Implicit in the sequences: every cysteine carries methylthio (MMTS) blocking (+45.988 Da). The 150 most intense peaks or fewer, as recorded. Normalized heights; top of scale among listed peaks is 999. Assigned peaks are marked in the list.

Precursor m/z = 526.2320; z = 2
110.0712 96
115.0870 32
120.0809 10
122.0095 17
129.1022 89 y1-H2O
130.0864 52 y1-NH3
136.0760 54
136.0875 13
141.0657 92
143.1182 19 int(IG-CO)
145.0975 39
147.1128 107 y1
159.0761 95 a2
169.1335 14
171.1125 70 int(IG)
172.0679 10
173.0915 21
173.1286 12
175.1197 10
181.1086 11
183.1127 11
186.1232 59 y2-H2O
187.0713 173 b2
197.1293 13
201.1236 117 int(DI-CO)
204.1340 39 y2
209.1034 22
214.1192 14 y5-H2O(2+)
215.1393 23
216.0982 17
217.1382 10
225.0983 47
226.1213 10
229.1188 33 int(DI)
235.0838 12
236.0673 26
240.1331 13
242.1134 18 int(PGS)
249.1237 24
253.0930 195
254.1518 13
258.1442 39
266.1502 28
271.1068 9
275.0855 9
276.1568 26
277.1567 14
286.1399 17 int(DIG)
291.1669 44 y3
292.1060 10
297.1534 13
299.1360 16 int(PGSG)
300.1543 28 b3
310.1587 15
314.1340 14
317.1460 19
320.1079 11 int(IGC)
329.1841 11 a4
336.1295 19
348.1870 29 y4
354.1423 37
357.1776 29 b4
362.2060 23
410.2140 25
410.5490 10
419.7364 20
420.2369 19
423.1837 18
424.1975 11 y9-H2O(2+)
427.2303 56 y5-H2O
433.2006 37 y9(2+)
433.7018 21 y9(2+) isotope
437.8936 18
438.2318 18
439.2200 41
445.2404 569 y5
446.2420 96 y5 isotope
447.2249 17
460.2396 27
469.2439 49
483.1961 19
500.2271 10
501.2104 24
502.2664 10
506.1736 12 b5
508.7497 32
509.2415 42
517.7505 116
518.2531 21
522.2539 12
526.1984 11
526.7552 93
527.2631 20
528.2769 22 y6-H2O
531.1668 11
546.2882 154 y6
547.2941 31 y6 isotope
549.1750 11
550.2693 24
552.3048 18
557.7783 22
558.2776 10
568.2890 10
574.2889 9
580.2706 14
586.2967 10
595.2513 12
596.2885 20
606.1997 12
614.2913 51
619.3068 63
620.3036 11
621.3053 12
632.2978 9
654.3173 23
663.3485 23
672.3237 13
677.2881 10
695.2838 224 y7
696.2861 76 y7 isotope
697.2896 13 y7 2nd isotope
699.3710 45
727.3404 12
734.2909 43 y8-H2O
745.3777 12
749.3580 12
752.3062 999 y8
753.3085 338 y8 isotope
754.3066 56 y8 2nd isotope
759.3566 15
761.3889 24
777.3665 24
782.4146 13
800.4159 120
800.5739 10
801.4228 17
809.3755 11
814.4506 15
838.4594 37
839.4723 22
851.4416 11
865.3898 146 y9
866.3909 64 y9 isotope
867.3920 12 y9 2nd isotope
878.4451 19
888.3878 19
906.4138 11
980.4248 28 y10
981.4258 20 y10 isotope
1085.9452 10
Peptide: ADIGCTPGSGK, 99%
PTMs: only the fixed ones
Chemical formula: C41H70N12O16S2
Share of listed intensity explained: 61%
Bond coverage: 10 of 10
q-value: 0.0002
Protein: Complement C3 (C3, P01026)
Position in protein: 622-632

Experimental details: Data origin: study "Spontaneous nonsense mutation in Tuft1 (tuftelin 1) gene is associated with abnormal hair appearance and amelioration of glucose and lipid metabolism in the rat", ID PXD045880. In terms of species, the sample is from Rattus norvegicus. Recorded for this sample: strain: BXH6 recombinant inbred; material: liver; genotype: wild type. Peptides were generated by digestion with trypsin. For these measurements the instrument was Orbitrap Exploris 480 and fragmentation was done by HCD.